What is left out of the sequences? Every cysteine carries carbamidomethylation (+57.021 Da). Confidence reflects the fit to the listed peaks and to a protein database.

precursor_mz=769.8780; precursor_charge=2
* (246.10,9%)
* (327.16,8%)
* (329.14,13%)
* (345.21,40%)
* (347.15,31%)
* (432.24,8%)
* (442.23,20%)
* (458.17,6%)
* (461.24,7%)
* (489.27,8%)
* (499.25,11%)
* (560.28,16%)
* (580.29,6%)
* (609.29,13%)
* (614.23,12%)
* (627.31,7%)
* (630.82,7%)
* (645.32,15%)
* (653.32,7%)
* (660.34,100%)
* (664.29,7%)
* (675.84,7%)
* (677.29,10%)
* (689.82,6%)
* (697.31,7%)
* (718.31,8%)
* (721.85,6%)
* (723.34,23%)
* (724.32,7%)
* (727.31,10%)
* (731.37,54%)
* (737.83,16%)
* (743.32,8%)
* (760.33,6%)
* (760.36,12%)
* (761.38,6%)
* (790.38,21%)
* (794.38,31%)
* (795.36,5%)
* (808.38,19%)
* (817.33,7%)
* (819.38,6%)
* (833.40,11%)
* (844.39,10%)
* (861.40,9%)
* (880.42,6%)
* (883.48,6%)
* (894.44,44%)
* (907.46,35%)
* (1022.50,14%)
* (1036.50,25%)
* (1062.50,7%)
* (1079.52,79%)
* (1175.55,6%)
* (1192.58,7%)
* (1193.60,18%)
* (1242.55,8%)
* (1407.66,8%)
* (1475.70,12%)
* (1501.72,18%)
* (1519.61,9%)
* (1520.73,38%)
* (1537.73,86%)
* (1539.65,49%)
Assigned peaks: 345.21 (y3 +PTK), 432.24 (y4 +S), 660.34 (y6 +PM), 731.37 (y7 +A), 894.44 (y8 +Y), 1022.50 (y9 +Q), 1079.52 (y10 +G), 1192.58 (y11 +L), 675.84 (y13++ +GT), 246.10 (b3 +STG), 347.15 (b4 +T), 645.32 (b7 +LGQ), 808.38 (b8 +Y), 1062.50 (y10-NH3), 329.14 (b4-H2O), 442.23 (b5-H2O), 499.25 (b6-H2O), 627.31 (b7-H2O), 790.38 (b8-H2O), 861.40 (b9-H2O)
Rank 1: STGTLGQYAPMSPTK
P(correct): 99%
Not ruled out: nothing close
Elemental formula: C66H107N17O23S
Monoisotopic mass: 1537.7446 Da
Mass error: -2.1 ppm
Bond coverage: 10 of 14
Measured neutral mass: 1537.741 Da
Residues the ladder does not order: S1-T2, P10-M11, P13-K15
Probably mixed in: ENCVELAYGAEQR (2+), giving 560.28 (y5), 723.34 (y6), 794.38 (y7), 907.46 (y8), 1036.50 (y9)

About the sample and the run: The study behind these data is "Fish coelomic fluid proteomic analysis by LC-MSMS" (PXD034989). Proteins were cut into peptides with trypsin. The instrument used was timsTOF Pro.